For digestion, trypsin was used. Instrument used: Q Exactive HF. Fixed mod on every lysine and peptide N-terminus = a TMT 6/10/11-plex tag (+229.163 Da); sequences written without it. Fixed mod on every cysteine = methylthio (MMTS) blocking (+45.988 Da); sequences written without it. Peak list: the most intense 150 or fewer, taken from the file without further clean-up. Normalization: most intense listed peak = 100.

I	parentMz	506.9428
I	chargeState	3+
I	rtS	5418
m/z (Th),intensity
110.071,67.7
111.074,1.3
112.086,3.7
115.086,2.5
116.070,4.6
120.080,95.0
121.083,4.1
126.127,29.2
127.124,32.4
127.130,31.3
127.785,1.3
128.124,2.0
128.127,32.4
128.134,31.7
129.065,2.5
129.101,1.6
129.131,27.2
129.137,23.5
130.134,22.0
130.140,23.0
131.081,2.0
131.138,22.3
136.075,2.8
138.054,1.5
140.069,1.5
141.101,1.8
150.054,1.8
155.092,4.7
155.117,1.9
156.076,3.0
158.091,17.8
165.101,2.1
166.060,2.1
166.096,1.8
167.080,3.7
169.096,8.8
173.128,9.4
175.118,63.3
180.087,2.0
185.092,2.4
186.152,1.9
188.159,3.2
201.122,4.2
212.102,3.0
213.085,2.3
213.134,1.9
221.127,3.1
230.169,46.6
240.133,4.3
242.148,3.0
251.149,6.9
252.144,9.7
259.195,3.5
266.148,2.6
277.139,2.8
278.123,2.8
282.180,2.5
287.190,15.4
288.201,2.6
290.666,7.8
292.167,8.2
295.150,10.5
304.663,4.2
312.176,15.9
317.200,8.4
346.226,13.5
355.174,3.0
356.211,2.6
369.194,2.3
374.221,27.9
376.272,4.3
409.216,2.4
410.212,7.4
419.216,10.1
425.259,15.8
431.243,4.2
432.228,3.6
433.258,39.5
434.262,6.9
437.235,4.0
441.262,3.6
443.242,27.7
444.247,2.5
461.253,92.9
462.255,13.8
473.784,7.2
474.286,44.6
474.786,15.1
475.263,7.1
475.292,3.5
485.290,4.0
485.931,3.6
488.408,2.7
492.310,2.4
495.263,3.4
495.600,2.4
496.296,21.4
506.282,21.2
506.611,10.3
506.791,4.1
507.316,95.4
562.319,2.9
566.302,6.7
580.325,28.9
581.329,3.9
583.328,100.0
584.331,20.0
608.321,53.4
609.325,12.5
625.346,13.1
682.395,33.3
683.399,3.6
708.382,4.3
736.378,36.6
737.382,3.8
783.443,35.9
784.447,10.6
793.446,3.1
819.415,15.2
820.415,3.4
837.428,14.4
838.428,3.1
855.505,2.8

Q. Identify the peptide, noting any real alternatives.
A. {"GSSFQTVSALHR": "secure, 99%"}

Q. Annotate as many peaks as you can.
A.
583.328,y5
120.080,immonium F
461.253,b3
110.071,immonium H
175.118,y1
608.321,b4
230.169,whole tag
433.258,a3
736.378,b5
783.443,y7
682.395,y6
127.124,reporter ion
128.127,reporter ion
128.134,reporter ion
127.130,reporter ion
126.127,reporter ion
580.325,a4
374.221,b2
443.242,b3-H2O
129.131,reporter ion
129.137,reporter ion
130.140,reporter ion
131.138,reporter ion
130.134,reporter ion
496.296,y4
584.331,y5 isotope
158.091,y1-NH3
312.176,y2
425.259,y3
287.190,b1
819.415,b6-H2O
837.428,b6
462.255,b3 isotope
346.226,a2
609.325,b4 isotope
784.447,y7 isotope
295.150,y2-NH3
173.128,TV-CO internal
292.167,y5++
251.149,LH internal
434.262,a3 isotope
566.302,y5-NH3
708.382,a5
201.122,TV internal
121.083,immonium F isotope
581.329,a4 isotope
737.382,b5 isotope
112.086,immonium R-NH3
683.399,y6 isotope
259.195,a1
820.415,b6-H2O isotope
838.428,b6 isotope
356.211,b2-H2O
444.247,b3-H2O isotope
409.216,SALH internal
128.124,reporter ion
213.134,y3++
111.074,immonium H isotope

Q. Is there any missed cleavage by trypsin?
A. None were missed.